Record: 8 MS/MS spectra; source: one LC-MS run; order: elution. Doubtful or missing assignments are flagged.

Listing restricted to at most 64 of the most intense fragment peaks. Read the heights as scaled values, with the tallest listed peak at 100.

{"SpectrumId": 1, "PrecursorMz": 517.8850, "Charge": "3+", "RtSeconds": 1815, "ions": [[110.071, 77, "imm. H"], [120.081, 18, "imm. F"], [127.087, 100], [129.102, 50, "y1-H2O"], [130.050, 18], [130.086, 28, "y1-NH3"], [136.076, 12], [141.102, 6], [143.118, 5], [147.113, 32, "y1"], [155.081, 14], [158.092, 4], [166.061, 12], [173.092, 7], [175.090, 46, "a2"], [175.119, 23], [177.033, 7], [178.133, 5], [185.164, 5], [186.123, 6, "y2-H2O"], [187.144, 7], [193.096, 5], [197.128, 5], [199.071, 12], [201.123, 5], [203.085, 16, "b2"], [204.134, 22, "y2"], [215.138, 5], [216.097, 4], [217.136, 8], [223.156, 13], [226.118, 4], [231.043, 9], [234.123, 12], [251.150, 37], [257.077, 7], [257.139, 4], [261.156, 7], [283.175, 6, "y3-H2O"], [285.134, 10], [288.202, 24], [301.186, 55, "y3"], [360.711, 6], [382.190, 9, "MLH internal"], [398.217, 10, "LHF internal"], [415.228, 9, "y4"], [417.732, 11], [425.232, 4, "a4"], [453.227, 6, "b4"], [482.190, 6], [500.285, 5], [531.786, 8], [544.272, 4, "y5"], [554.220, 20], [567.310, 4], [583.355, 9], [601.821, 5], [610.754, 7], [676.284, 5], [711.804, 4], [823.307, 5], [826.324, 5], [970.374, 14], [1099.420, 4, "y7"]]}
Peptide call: AMLHFC[+305.0682]ENPGK
Conf.: 0.90
Not ruled out: none
Organism: Escherichia coli
Order not shown by the fragments: A1-M2, L3-H4, F5-C6

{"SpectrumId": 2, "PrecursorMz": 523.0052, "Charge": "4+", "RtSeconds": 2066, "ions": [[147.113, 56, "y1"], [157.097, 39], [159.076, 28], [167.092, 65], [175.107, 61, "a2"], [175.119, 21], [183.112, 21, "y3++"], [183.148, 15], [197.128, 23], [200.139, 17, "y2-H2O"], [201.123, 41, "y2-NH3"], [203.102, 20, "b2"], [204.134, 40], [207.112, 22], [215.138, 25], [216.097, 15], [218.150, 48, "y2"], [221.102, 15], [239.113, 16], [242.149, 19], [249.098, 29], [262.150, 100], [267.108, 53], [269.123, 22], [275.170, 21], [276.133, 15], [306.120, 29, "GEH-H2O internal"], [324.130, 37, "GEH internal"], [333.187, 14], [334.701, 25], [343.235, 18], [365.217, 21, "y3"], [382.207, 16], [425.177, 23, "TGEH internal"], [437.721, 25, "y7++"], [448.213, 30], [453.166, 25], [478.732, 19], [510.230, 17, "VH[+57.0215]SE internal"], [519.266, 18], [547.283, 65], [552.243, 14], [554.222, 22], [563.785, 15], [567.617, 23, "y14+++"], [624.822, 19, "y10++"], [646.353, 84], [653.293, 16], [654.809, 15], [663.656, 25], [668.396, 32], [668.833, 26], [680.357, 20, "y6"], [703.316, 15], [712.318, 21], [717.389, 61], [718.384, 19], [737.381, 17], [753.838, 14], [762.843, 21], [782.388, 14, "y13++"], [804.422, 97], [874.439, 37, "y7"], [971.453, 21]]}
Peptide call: TTGEHEVSFQVH[+57.0215]SEVFAK
Conf.: 0.60
Not ruled out: TTGEHEVSFQVHSE[+57.0215]VFAK (confidence 0.10)
Too few site-determining ions to place the modification firmly.

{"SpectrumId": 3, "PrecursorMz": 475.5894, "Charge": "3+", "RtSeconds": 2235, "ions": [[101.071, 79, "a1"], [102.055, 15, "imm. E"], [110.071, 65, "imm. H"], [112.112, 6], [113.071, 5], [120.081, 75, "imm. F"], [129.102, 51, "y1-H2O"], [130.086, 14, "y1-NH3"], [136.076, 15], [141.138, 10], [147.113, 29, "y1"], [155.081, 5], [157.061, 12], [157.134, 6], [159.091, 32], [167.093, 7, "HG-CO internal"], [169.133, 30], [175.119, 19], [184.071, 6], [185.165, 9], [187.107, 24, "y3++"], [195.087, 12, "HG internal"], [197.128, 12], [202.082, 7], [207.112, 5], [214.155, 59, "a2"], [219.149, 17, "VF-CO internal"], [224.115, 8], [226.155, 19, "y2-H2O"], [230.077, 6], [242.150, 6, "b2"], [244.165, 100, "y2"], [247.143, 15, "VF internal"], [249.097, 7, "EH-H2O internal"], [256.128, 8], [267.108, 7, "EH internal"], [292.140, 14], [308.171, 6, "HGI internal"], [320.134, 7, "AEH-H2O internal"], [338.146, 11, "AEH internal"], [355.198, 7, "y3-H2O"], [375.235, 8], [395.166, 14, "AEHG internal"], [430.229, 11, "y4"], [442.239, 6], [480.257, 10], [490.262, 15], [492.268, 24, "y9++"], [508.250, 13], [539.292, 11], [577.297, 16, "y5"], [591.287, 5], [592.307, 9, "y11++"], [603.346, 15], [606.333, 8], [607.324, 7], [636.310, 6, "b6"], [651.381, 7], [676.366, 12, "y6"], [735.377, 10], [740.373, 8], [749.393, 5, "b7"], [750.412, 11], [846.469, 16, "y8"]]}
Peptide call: [+57.0215]-ALAEHGIVFGEPK
Conf.: 0.70
Not ruled out: none

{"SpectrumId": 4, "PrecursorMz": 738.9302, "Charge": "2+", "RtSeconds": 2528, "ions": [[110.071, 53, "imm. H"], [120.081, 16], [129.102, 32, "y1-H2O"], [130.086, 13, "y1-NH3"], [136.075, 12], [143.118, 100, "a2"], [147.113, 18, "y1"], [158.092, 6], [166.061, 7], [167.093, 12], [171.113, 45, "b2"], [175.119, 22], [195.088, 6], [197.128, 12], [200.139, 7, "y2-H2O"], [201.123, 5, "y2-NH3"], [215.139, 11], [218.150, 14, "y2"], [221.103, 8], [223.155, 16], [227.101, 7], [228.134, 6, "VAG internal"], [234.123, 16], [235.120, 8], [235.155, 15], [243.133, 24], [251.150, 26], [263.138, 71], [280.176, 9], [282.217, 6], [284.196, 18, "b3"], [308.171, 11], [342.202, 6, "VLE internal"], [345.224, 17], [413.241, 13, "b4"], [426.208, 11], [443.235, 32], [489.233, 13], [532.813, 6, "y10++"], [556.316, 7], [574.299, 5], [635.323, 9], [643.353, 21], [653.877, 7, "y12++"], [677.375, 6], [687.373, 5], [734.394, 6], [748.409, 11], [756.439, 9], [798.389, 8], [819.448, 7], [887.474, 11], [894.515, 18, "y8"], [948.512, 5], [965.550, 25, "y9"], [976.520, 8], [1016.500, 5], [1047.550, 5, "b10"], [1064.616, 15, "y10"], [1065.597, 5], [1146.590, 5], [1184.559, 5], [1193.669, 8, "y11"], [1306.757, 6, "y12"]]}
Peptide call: AVLEVAGVH[+57.0215]NVLAK
Conf.: 0.70
Not ruled out: none

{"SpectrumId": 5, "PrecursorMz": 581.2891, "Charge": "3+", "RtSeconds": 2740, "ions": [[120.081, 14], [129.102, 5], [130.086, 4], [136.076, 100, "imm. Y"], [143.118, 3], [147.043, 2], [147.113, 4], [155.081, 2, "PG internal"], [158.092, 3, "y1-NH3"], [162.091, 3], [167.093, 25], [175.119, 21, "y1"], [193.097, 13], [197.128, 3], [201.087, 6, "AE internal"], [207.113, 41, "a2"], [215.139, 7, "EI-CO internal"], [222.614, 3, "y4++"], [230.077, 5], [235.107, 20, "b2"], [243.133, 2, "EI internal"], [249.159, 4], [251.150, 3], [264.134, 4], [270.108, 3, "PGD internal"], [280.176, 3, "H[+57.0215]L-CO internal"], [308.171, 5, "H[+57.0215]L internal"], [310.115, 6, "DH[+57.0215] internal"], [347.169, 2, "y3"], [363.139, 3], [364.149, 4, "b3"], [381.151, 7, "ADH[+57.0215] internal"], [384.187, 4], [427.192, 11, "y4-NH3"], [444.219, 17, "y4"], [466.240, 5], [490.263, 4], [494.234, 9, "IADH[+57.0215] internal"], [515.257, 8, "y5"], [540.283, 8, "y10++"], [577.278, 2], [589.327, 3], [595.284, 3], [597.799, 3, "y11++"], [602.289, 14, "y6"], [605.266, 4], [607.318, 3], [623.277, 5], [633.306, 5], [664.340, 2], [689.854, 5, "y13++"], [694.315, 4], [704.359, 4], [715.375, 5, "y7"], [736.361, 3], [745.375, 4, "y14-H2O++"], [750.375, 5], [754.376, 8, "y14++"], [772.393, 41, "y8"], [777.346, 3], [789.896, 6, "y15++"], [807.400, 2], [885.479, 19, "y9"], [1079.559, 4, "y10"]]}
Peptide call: YAEIADH[+57.0215]LGLSAPGDR
Conf.: 0.90
Not ruled out: none
Organism: Escherichia coli
Order not shown by the fragments: I4-A5, G14-D15

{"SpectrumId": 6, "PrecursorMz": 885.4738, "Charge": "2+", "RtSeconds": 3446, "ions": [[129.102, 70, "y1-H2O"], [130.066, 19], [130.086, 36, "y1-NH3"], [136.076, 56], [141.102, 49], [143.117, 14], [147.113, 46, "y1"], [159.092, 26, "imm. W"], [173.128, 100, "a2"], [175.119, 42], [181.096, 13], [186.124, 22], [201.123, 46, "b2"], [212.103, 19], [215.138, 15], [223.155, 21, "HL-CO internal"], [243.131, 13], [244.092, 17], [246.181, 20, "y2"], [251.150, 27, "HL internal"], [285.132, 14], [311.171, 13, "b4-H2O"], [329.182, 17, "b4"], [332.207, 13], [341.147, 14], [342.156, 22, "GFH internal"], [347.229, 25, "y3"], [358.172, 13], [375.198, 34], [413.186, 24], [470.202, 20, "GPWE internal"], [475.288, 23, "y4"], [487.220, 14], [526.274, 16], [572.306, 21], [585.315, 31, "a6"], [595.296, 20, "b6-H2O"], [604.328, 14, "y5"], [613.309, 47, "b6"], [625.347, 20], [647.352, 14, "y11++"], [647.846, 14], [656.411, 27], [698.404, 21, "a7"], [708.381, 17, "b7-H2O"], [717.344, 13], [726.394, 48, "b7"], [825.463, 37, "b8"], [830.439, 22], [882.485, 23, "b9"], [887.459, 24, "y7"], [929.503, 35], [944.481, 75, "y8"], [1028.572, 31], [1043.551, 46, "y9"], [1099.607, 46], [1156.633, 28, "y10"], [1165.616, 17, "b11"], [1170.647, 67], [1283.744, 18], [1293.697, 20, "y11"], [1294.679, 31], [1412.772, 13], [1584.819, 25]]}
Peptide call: TVAGFHLVGPWEQTVK at M+1
Conf.: 0.90
Not ruled out: none
Order not shown by the fragments: T1-V2, A3-G4, P10-W11

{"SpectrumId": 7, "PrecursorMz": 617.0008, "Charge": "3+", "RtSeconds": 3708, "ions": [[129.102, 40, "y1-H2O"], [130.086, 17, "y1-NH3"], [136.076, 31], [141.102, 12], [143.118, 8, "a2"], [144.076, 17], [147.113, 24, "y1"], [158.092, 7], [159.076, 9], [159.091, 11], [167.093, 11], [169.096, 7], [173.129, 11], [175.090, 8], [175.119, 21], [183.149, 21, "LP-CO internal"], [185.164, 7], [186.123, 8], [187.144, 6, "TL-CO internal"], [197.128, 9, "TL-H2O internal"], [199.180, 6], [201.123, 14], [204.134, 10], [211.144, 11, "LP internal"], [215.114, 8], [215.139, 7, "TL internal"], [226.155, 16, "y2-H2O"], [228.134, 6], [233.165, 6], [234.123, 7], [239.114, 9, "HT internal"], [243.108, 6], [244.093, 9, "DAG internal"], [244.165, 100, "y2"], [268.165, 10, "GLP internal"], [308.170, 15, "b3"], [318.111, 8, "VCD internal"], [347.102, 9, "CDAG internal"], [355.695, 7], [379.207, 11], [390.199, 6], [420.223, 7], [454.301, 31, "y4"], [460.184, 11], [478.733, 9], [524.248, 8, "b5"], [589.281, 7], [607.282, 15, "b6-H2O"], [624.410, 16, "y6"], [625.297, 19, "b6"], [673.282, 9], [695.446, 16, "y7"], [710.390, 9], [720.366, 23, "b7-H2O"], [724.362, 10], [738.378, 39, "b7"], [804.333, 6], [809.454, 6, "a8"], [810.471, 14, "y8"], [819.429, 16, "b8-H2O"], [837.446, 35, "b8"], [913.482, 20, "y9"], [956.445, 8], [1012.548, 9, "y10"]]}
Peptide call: LGHTDTLVVCDAGLPIPK
Conf.: 0.99
Not ruled out: none
Organism: Escherichia coli
Order not shown by the fragments: L1-H3, T4-D5, G13-L14, P15-I16

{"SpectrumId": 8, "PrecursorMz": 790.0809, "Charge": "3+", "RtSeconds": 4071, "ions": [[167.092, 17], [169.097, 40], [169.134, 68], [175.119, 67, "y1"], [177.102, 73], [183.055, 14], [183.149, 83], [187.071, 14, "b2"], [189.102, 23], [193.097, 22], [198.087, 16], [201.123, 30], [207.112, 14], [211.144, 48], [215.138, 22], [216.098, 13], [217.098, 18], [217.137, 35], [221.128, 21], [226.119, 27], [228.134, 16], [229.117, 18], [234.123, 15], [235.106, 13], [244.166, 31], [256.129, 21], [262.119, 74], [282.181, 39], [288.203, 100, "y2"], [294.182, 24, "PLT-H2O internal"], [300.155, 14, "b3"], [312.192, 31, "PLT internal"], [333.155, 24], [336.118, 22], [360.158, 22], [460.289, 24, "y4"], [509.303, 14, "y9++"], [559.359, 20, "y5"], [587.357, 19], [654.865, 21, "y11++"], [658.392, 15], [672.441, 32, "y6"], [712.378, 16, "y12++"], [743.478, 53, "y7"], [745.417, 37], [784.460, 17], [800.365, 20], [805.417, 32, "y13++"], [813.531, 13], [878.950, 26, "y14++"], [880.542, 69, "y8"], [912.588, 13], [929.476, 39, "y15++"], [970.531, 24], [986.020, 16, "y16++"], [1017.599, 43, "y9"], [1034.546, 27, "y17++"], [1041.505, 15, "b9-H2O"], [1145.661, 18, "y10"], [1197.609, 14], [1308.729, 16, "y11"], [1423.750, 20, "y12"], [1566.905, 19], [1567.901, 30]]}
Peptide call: ADIPLTFWDYQHHALVATIR at M+1
Conf.: 0.99
Not ruled out: none
Organism: Escherichia coli
Order not shown by the fragments: A1-D2, A17-T18

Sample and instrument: Biological source: Escherichia coli. The protease here was trypsin. How were the spectra acquired? On Q Exactive, using HCD.